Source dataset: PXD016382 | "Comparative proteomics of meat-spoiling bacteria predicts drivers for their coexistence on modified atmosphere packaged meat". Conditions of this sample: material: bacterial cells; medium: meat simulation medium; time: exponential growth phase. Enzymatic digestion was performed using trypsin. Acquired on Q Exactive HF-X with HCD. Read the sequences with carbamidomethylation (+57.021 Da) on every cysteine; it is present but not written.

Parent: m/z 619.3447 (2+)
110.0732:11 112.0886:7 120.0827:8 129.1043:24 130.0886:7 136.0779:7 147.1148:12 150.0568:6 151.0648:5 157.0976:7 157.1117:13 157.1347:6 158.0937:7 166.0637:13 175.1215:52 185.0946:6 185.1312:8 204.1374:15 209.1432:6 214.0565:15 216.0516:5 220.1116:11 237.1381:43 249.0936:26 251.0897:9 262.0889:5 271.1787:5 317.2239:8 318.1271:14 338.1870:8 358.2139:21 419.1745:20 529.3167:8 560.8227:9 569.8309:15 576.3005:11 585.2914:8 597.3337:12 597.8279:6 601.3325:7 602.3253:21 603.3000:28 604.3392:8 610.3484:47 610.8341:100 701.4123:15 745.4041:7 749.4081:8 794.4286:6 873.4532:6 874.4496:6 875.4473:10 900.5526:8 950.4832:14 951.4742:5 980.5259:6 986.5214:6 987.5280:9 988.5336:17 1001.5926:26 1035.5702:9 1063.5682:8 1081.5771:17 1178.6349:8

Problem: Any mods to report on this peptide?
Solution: No, none to report.

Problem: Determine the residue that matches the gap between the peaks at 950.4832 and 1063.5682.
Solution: Observed 113.0850, residue mass 113.0841, matched to leucine or isoleucine (L/I).

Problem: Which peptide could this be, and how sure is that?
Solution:
1. RTSVSAFSNIR (99%)

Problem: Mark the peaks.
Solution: y1 = 175.1215, y7 = 794.4286, y9 = 980.5259, y10 = 1081.5771, b7 = 749.4081, b9 = 950.4832, b10 = 1063.5682, y1-H2O = 157.1117, y1-NH3 = 158.0937, y2-NH3 = 271.1787, a10 = 1035.5702, prec-NH3 2+ = 610.8341, imm. R-NH3 = 112.0886, imm. F = 120.0827

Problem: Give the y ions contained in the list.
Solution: y1, y7, y9 and y10.

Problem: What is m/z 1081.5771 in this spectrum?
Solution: The ion observed at m/z 1081.5771 is y10. It represents the last 10 residues (TSVSAFSNIR), charge 1+.

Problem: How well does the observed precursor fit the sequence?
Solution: Computed m/z 619.3360, giving +14.0 ppm error.